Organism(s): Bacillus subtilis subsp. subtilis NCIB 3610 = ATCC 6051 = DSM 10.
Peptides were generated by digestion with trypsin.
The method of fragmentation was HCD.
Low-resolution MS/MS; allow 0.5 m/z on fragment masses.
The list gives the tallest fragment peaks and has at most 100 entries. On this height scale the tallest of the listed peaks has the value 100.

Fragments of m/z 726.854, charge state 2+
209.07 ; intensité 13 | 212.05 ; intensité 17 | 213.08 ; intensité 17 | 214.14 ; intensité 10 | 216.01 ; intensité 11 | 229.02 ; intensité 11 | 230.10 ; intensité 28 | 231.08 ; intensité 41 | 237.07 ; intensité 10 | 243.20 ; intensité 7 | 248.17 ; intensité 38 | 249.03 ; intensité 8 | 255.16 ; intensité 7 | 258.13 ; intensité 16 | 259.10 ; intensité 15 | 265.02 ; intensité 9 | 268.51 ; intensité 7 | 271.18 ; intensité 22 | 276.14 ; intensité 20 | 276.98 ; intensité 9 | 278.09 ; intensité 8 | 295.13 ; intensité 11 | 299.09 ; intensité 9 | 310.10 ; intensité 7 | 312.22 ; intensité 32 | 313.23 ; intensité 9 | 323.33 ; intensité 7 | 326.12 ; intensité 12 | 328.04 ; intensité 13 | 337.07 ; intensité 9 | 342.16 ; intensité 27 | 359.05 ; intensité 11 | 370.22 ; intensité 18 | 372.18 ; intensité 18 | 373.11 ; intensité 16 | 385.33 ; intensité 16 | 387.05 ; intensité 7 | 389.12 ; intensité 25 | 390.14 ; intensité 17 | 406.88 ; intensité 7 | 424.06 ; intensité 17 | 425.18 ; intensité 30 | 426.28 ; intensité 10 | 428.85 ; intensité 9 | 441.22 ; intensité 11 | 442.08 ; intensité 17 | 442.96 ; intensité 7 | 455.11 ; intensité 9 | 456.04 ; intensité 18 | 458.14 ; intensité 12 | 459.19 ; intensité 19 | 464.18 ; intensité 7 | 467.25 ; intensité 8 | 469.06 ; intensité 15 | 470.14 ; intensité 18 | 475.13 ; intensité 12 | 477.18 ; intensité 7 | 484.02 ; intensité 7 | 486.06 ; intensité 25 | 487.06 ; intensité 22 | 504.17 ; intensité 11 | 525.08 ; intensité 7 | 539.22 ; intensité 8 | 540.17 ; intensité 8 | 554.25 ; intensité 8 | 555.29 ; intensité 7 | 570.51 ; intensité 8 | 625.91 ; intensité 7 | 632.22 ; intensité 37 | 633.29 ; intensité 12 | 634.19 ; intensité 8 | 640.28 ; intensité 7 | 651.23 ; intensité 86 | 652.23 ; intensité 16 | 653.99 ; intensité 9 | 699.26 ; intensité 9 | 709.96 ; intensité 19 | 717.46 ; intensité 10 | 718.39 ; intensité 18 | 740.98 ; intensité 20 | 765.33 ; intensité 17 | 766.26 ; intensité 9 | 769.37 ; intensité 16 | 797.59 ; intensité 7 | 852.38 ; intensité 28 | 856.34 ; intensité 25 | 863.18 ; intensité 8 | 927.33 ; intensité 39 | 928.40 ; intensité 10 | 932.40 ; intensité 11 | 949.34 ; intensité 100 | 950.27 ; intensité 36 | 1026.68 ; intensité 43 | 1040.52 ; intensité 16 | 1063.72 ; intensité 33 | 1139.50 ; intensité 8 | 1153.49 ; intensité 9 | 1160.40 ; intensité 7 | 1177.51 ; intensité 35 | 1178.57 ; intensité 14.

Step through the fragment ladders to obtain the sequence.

With m/z 726.854 and charge 2+, the precursor has a neutral mass of 1451.693 Da.

y series, C-terminal end first, starting from the mass of water plus a proton (19.018):
y2 312.22: +293.20 = a gap consistent with H + R
y3 425.18: +112.96 = L/I
y4 554.25: +129.07 = E
y5 651.23: +96.98 = P
y6 765.33: +114.10 = N
y7 852.38: +87.05 = S
y8 949.34: +96.96 = P
y9 1063.72: +114.38 = N
y10 1177.51: +113.79 = N
MH+ minus the last y ion: 275.19 = a gap consistent with C(+57.02) + D, or F + K/Q, or K/Q + M(+15.99)

b ions read from the N-terminal end; the starting point is a proton (1.007):
b2 276.14: +275.13 = a gap consistent with C(+57.02) + D, or F + K/Q, or K/Q + M(+15.99)
b4 504.17: +228.03 = a gap consistent with D + L/I, or E + V, or M + P, or N + N

These steps get as far as [275.13 Da]NNPSNPEL[293.20 Da], leaving the gaps open. I and L are not distinguished.

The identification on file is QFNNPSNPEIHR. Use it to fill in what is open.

QF accounts for the 275.13 gap (calc. 275.127).
HR accounts for the 293.20 gap (calc. 293.160).
Calculated mass 1451.691 Da; observed 1451.693 Da.

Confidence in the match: confident, 99%
Peak assignments: 312.22 y2, 425.18 y3, 554.25 y4, 651.23 y5, 765.33 y6, 852.38 y7, 949.34 y8, 1063.72 y9, 1177.51 y10, 276.14 b2, 504.17 b4, 295.13 y2-NH3, 1160.40 y10-NH3, 258.13 b2-H2O, 372.18 b3-H2O, 486.06 b4-H2O, 248.17 a2, 426.28 y3 M+1, 652.23 y5 M+1, 766.26 y6 M+1, 950.27 y8 M+1, 1178.57 y10 M+1